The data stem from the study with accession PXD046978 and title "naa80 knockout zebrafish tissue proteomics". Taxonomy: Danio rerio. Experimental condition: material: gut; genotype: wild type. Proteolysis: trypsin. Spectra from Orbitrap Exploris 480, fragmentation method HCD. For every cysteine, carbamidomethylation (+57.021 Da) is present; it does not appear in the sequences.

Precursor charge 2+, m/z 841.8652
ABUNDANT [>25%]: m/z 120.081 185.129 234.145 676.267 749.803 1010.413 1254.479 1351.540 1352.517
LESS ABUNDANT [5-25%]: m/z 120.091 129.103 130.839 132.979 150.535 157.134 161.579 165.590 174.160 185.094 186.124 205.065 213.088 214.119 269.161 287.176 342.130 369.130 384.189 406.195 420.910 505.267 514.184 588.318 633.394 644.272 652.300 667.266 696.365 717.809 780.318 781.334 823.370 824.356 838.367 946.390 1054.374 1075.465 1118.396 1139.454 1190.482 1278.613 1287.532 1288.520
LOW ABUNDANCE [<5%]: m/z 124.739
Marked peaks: 234.145 -> y_2 +SK; 406.195 -> y_4 +GD; 505.267 -> y_5 +V; 652.300 -> y_6 +M[Oxidation]; 781.334 -> y_7 +E; 838.367 -> y_8 +G; 1010.413 -> y_10 +GD; 1139.454 -> y_11 +E; 1254.479 -> y_12 +D; 1351.540 -> y_13 +P; 676.267 -> y_13++; 749.803 -> y_14++ +F; 185.129 -> b_2 +LA; 129.103 -> y_1-H2O; 1190.482 -> y_12-CH4SO; 1287.532 -> y_13-CH4SO; 644.272 -> y_13-CH4SO++; 667.266 -> y_13-H2O++; 717.809 -> y_14-CH4SO++; 157.134 -> a_2; 185.094 -> int PD-CO; 213.088 -> int PD; 342.130 -> int PDE; 120.081 -> imm F
Candidate: LAFPDEGDGEM[Oxidation]VGDSK (0.99)
Modifications: oxidation on M11 | Precursor mass error: +1.0 ppm | Bonds covered: 11 of 15 | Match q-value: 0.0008 | Protein: Phosphatidate cytidylyltransferase (cds1, A0A8M1Q7N6) | Residues: 29-44